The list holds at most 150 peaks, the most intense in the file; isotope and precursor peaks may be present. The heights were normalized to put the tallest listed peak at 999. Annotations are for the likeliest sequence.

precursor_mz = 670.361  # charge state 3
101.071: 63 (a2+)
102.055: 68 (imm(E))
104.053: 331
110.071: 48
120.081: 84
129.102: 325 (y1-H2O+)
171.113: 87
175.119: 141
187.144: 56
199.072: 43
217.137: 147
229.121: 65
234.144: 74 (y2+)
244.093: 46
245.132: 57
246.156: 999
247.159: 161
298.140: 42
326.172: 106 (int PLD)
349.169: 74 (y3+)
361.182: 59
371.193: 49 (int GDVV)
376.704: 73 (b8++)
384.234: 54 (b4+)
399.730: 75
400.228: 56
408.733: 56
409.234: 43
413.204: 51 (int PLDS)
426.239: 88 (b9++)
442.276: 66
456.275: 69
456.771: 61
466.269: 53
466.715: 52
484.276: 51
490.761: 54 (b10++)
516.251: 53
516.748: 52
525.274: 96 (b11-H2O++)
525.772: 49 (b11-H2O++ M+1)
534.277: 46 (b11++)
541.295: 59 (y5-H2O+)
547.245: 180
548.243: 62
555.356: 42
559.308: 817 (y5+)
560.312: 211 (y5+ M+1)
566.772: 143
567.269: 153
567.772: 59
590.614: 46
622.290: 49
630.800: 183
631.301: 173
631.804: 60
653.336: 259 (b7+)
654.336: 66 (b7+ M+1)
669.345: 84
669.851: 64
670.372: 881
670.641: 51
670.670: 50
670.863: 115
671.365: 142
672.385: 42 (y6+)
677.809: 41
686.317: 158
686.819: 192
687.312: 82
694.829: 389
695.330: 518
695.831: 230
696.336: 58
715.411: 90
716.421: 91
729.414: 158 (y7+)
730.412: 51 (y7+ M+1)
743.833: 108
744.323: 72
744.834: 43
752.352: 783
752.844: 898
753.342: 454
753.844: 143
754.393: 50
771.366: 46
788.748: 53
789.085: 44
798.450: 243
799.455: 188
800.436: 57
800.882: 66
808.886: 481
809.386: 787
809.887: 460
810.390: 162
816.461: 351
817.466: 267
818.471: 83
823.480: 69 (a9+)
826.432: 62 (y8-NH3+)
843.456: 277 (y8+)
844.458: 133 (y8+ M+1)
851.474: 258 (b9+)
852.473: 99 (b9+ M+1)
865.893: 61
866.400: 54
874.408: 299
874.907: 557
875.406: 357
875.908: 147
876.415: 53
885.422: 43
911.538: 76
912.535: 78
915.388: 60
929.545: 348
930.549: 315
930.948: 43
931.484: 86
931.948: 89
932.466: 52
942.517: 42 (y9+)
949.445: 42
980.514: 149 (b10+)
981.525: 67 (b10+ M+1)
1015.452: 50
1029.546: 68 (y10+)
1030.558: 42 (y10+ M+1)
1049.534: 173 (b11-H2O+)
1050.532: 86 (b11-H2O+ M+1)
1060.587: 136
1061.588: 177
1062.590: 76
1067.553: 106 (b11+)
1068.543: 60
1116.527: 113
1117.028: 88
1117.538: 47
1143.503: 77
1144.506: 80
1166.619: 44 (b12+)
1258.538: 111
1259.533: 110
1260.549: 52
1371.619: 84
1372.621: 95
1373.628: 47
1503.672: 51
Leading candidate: AGVRPGDVVESVNGIPLDSK
Probability: 99%
Calculated monoisotopic mass: 2008.0589 Da; Backbone bonds with an ion: 12 of 19; Taxon: Akkermansia muciniphila; Observed mass: 2008.061 Da
Probable co-eluting peptide: IGFKPTATLMIDQQTVNRDGEDAR/4 at m/z 669.84, with b2+ 171.113, y1+ 175.119, y2+ 246.156, y3+ 361.182, y5+ 547.245, b7+ 715.411, b8+ 816.461, b9+ 929.545, b10+ 1060.587, y13+ 1503.672

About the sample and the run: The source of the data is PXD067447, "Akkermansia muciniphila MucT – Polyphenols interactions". In terms of species, the sample is from Akkermansia muciniphila ATCC BAA-835. Sample conditions: strain: MucT (ATCC BAA-835); material: cells; medium: basal medium; treatment: vehicle control; time: 21 h. The peptides result from digestion with trypsin. Mass spectrometer Orbitrap Exploris 480, fragmentation HCD.